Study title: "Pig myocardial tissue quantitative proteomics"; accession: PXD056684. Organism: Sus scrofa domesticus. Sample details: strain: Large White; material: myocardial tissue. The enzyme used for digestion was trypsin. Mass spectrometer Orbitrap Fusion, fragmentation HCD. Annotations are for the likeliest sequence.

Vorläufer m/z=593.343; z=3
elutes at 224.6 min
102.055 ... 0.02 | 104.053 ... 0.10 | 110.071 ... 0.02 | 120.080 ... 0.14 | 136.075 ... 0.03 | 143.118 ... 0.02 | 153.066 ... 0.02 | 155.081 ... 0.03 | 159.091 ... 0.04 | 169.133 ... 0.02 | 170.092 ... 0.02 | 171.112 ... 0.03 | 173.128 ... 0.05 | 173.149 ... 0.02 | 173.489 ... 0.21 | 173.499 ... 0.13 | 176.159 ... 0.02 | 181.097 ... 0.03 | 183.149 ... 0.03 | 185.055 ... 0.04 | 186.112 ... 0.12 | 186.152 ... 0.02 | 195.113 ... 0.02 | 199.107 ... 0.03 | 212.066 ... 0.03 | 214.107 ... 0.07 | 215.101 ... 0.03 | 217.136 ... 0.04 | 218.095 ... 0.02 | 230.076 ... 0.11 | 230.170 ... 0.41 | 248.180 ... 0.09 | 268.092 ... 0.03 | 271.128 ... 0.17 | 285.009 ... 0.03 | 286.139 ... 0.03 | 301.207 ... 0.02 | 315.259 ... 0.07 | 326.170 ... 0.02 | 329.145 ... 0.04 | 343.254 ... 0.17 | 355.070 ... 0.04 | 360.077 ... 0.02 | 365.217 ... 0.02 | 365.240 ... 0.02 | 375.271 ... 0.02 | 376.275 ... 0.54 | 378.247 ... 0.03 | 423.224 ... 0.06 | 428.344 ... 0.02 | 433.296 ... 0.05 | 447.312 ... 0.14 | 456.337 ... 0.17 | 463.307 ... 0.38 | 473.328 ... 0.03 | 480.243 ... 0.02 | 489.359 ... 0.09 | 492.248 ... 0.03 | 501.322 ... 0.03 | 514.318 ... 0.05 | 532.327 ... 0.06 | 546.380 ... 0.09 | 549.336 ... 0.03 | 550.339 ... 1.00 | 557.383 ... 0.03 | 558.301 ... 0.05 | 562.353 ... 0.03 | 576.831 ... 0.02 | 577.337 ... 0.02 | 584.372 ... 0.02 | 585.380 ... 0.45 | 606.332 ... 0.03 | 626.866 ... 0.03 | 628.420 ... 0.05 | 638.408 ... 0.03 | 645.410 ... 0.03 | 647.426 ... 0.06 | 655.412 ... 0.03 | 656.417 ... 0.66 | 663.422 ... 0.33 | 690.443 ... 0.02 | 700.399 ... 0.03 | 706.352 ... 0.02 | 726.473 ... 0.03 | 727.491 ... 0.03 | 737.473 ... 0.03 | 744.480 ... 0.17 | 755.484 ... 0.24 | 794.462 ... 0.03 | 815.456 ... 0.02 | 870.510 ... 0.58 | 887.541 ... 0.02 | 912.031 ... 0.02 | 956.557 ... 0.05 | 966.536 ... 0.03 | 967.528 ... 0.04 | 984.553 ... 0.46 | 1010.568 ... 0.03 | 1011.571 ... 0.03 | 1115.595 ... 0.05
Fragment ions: 376.275 [y1]; 463.307 [y2]; 550.339 [y3]; 663.422 [y4]; 794.462 [y5]; 343.254 [b1]; 456.337 [b2]; 585.380 [b3]; 656.417 [b4]; 755.484 [b5]; 870.510 [b6]; 984.553 [b7]; 1115.595 [b8]; 532.327 [y3-H2O]; 645.410 [y4-H2O]; 638.408 [b4-H2O]; 737.473 [b5-H2O]; 966.536 [b7-H2O]; 967.528 [b7-NH3]; 315.259 [a1]; 428.344 [a2]; 557.383 [a3]; 628.420 [a4]; 727.491 [a5]; 956.557 [a7]; 143.118 [int(AV-CO)]; 171.112 [int(AV)]; 215.101 [int(VD)]; 230.076 [int(DN)]; 286.139 [int(AVD)]; 329.145 [int(VDN)]; 102.055 [E immonium]; 104.053 [M immonium]; 230.170 [tag ion]
Peptide call: (tmt)-LIEAVDNMLSSK(tmt), confident, 99%
Modifications: a TMT 6/10/11-plex tag on the N-terminus and a TMT 6/10/11-plex tag on K12; Formula: C72[13C]8H138N16[15N]2O24S; Matched intensity: 68%; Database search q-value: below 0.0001; Measured neutral mass: 1777.007 Da; Residues whose order the peaks leave open: none